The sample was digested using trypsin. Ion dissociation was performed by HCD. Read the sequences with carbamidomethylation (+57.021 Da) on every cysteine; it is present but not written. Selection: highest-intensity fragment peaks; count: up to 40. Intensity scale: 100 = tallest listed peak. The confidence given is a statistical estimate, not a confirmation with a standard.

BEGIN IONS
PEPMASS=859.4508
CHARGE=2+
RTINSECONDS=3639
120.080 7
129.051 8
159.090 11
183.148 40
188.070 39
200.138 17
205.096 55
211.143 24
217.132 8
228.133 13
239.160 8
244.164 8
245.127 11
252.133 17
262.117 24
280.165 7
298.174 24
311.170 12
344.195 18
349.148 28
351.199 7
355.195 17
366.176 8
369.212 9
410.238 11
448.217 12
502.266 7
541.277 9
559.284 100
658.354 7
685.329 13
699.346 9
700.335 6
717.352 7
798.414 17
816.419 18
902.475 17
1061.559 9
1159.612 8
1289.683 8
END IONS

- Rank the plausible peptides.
  IGYNPATVPFVPISGW
Confidence: firm

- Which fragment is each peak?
  - imm F, 120.080
- imm W, 159.090
- int. PI-CO, 183.148
- y(1), 205.096
- int. PI, 211.143
- int. PF-CO, 217.132
- int. PF, 245.127
- y(2), 262.117
- int. TVP-H2O, 280.165
- int. TVP, 298.174
- int. VPF, 344.195
- y(3), 349.148
- int. PISG, 355.195
- int. PATV, 369.212
- b(4), 448.217
- y(5)-H2O, 541.277
- y(5), 559.284
- y(6), 658.354
- b(7)-H2O, 699.346
- b(7), 717.352
- b(8)-H2O, 798.414
- b(8), 816.419
- y(8), 902.475
- b(11), 1159.612

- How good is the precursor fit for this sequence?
  The theoretical m/z is 859.4510, which gives an error of -0.3 ppm.

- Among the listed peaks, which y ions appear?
  y1, y2, y3, y5, y6 and y8.